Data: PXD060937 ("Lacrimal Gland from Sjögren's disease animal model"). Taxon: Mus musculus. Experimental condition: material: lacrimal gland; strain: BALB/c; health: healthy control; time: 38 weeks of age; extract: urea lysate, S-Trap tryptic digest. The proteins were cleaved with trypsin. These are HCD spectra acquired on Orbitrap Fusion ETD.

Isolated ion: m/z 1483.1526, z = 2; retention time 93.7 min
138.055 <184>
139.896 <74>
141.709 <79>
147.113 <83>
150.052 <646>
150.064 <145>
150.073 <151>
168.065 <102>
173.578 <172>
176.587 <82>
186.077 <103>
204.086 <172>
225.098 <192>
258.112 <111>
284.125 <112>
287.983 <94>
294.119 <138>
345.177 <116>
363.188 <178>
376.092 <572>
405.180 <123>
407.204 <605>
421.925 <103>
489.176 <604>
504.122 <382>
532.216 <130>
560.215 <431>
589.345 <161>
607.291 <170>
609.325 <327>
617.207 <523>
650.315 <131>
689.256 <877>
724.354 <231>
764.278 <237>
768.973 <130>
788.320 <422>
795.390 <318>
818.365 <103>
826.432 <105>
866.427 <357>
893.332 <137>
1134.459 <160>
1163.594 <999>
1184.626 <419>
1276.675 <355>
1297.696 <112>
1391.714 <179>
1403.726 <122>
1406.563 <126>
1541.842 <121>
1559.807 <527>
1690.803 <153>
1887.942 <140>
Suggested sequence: SHC(+47.98)IAEVENDEMPADLPSLAADFVESK
Probability: 90%
Alternative assignments: none
PTMs: trioxidation on C3 | Elemental formula: C124H193N31O49S2 | Theoretical neutral mass: 2964.3005 Da | Error: -3.3 ppm | Matched intensity: 53% | Bond coverage: 16 of 26 | Species: Homo sapiens | Neutral mass: 2964.291 Da
Ions assigned:
- y1, 147.113
- y3, 363.188
- y5, 609.325
- y6, 724.354
- y7, 795.390
- y8, 866.427
- y11, 1163.594
- y12, 1276.675
- y13, 1391.714
- y15, 1559.807
- b2, 225.098
- b3, 376.092
- b4, 489.176
- b5, 560.215
- b6, 689.256
- b7, 788.320
- y3-18, 345.177
- a5, 532.216
- int PAD, 284.125
- int AADF, 405.180